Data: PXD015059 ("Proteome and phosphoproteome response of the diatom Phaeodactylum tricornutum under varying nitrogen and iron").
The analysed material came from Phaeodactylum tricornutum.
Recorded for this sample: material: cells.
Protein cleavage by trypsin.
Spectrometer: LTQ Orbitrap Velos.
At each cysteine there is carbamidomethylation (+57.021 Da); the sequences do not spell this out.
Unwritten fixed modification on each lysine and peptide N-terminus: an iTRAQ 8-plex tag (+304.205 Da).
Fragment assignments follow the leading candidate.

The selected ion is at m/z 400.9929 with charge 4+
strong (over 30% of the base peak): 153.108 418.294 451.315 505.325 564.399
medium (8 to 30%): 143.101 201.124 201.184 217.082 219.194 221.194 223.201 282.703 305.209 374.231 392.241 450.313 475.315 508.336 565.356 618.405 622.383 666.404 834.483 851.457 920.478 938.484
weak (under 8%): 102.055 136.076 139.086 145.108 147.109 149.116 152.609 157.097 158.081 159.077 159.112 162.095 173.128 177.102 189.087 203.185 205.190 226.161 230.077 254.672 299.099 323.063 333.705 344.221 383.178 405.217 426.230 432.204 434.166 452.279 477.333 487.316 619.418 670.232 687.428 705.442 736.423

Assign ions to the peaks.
{"226.161": "y(1) 2+", "282.703": "y(2) 2+", "305.209": "cleaved tag", "418.294": "b(1)", "434.166": "int GFND", "451.315": "y(1)", "475.315": "b(2)", "564.399": "y(2)", "622.383": "b(3)", "736.423": "b(4)", "851.457": "b(5)", "920.478": "b(6)-H2O", "938.484": "b(6)"}

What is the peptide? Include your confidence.
* LGFNDSVLK [0.99]

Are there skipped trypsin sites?
Zero.